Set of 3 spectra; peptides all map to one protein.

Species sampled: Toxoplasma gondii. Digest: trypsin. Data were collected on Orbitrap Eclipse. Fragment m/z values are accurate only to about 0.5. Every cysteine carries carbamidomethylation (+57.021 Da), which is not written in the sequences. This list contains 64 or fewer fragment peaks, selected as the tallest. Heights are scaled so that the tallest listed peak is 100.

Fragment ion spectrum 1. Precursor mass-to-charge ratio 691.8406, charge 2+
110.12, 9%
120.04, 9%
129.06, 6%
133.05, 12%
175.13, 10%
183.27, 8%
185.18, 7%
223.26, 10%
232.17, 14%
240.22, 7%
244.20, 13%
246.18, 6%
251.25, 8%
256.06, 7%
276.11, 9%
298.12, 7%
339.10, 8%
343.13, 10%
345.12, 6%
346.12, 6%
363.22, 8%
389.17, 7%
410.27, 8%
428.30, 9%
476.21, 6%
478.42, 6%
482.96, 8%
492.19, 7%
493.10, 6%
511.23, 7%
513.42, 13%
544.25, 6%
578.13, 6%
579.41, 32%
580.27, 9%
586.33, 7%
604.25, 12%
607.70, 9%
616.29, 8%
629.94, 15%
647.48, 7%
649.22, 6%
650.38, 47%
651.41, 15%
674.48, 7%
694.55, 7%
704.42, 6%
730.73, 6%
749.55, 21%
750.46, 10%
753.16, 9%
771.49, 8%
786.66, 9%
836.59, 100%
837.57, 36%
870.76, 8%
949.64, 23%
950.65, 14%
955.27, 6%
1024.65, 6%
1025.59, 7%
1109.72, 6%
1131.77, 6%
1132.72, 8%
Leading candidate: ASDCLSVASFIGR
Posterior probability: 0.99
Could also be: none in contention
Peak identities: [(120.04, "imm. F"), (175.13, "y1+"), (232.17, "y2+"), (246.18, "a3+"), (256.06, "b3-H2O+"), (579.41, "y5+"), (580.27, "y5+ isotope"), (616.29, "b6-H2O+"), (650.38, "y6+"), (651.41, "y6+ isotope"), (749.55, "y7+"), (750.46, "y7+ isotope"), (836.59, "y8+"), (837.57, "y8+ isotope"), (949.64, "y9+"), (950.65, "y9+ isotope"), (1109.72, "y10+")]

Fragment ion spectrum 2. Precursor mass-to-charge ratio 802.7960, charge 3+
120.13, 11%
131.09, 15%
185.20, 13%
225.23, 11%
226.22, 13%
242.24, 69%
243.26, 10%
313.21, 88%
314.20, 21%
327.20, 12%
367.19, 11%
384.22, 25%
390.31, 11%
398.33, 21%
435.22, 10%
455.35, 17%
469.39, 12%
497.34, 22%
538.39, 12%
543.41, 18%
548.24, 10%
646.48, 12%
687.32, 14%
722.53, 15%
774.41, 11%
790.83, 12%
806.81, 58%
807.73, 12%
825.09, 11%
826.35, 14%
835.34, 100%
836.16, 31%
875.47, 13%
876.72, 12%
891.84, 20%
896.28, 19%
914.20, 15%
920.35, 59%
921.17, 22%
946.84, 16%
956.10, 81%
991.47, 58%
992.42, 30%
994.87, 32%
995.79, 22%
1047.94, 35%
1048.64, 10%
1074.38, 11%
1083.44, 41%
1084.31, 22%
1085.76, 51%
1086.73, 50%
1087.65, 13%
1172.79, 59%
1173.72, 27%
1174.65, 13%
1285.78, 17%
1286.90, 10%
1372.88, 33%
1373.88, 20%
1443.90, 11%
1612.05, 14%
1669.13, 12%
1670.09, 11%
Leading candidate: LQALAAGLGPAASLSPLTQTELRK
Posterior probability: 0.99
Could also be: none in contention
Peak identities: [(225.23, "b2-NH3+"), (242.24, "b2+"), (313.21, "b3+"), (469.39, "a5+"), (497.34, "b5+"), (538.39, "y15+++"), (543.41, "y9++"), (646.48, "y5+"), (687.32, "y12++"), (722.53, "y13++ or y22+++"), (774.41, "y6+"), (806.81, "y15++"), (835.34, "y16++"), (875.47, "y7+"), (891.84, "y17++"), (920.35, "y18++"), (946.84, "y19-H2O++"), (991.47, "y20++"), (1047.94, "y21++"), (1074.38, "y22-H2O++"), (1083.44, "y22++"), (1085.76, "y9+"), (1172.79, "y10+"), (1173.72, "y10+ isotope"), (1285.78, "y11+"), (1286.90, "y11+ isotope"), (1372.88, "y12+"), (1373.88, "y12+ isotope"), (1443.90, "y13+"), (1612.05, "y15+"), (1669.13, "y16+"), (1670.09, "y16+ isotope")]

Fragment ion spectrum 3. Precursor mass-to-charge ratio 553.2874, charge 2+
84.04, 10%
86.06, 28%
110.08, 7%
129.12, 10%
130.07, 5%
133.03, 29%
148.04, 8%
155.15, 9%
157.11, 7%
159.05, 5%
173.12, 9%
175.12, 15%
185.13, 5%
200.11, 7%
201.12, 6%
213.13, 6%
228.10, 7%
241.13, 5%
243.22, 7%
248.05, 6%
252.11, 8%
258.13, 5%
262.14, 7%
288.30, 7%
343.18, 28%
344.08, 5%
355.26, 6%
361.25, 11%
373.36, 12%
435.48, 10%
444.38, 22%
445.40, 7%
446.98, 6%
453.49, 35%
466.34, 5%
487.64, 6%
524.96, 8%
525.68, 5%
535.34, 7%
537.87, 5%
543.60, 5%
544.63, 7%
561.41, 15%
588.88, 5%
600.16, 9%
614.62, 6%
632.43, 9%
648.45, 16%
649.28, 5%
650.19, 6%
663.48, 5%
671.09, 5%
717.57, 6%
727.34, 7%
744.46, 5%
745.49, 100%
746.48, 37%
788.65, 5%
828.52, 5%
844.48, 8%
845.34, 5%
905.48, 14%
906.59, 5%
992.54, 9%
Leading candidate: LSCPSSLVSR
Posterior probability: 0.99
Could also be: none in contention
Peak identities: [(157.11, "y1-H2O+"), (173.12, "a2+"), (175.12, "y1+"), (262.14, "y2+"), (343.18, "b3-H2O+"), (361.25, "b3+ or y3+"), (373.36, "y7++"), (444.38, "y8-H2O++"), (453.49, "y8++"), (561.41, "y5+"), (632.43, "b6+"), (648.45, "y6+"), (649.28, "y6+ isotope"), (745.49, "y7+"), (746.48, "y7+ isotope"), (844.48, "b8+"), (845.34, "b8+ isotope"), (905.48, "y8+"), (906.59, "y8+ isotope"), (992.54, "y9+")]

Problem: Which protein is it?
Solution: Transmembrane protein (TGME49_281640, S8GEV9).

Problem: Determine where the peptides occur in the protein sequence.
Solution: ASDCLSVASFIGR (346-358), LSCPSSLVSR (359-368), LQALAAGLGPAASLSPLTQTELRK (921-944).

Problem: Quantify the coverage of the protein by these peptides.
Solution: 47 of the 948 residues, or 5%.